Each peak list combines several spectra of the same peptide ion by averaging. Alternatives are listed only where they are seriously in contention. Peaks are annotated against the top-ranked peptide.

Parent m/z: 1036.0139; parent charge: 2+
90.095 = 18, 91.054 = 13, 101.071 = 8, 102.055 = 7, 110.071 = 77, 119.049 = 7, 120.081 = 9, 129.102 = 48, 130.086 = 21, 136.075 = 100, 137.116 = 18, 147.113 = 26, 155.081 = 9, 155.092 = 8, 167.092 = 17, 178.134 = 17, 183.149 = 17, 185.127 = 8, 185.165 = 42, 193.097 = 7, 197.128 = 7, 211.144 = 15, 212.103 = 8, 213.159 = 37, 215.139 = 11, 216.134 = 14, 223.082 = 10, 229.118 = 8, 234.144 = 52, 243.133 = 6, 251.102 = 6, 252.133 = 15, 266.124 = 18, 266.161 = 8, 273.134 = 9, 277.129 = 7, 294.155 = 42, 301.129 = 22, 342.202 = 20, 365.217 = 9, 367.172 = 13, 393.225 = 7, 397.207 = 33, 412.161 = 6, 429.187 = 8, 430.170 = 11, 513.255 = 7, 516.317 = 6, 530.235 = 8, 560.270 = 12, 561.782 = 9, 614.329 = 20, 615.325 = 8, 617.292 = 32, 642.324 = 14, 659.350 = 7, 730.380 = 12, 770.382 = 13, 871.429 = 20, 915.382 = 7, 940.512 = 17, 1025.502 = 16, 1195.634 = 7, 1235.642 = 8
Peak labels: 147.113 (y1), 234.144 (y2), 397.207 (y3), 560.270 (y4), 617.292 (y5), 730.380 (y6), 940.512 (y8), 213.159 (b2), 342.202 (b3), 642.324 (b5), 770.382 (b6), 129.102 (y1-H2O), 130.086 (y1-NH3), 216.134 (y2-H2O), 185.165 (a2), 614.329 (a5), 183.149 (int(PL-CO)), 211.144 (int(PL)), 229.118 (int(VE)), 251.102 (int(YS)), 266.124 (int(HQ)), 273.134 (int(YH-CO)), 301.129 (int(YH)), 412.161 (int(EYH-H2O)), 429.187 (int(YHQ)), 430.170 (int(EYH)), 101.071 (immonium Q), 102.055 (immonium E), 110.071 (immonium H), 136.075 (immonium Y), 615.325 (a5+i)
Call: LVEYHQM(+15.99)T(+42.01)APLIGYYSK - very strong
Modifications: oxidation on M7 and acetylation on T8
Monoisotopic mass: 2070.0132 Da
Intensity explained: 67%
From protein: Adenylate kinase (adk, P69441)
Organism: Escherichia coli
Stretches of unproven order: L1-V2, Y4-H5, M7-A9, P10-L11

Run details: The sample under study is from Escherichia coli. Fragmentation: HCD.